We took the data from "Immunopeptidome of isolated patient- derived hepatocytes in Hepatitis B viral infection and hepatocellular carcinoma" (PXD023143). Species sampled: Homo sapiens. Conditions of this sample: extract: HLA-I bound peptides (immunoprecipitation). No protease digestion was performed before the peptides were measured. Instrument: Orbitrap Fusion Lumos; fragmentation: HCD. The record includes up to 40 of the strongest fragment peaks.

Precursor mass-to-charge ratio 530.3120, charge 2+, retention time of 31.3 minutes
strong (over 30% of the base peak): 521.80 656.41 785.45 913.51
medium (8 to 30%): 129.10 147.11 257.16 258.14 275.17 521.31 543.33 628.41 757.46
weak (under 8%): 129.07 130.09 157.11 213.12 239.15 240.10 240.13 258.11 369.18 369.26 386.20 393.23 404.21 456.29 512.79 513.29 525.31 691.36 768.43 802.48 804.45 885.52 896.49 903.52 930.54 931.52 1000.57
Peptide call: RVISSIEQK (0.75); or RVLSSIEQK (0.25)
Leucine and isoleucine cannot be told apart here.
Fragment annotation for the leading candidate: 129.10 is y1-H2O | 130.09 is y1-NH3 | 147.11 is y1 | 239.15 is b2-NH3 | 240.10 is int EQ-H2O | 257.16 is y2-H2O | 258.11 is int EQ | 258.14 is y2-NH3 | 275.17 is y2 | 369.26 is b3 | 386.20 is y3-H2O | 393.23 is b7++ | 404.21 is y3 | 456.29 is b4 | 521.31 is precursor-H2O++ | 521.80 is precursor-NH3++ | 525.31 is b5-H2O | 543.33 is b5 | 628.41 is a6 | 656.41 is b6 | 691.36 is y6 | 757.46 is a7 | 768.43 is b7-NH3 | 785.45 is b7 | 804.45 is y7 | 885.52 is a8 | 896.49 is b8-NH3 | 903.52 is y8 | 913.51 is b8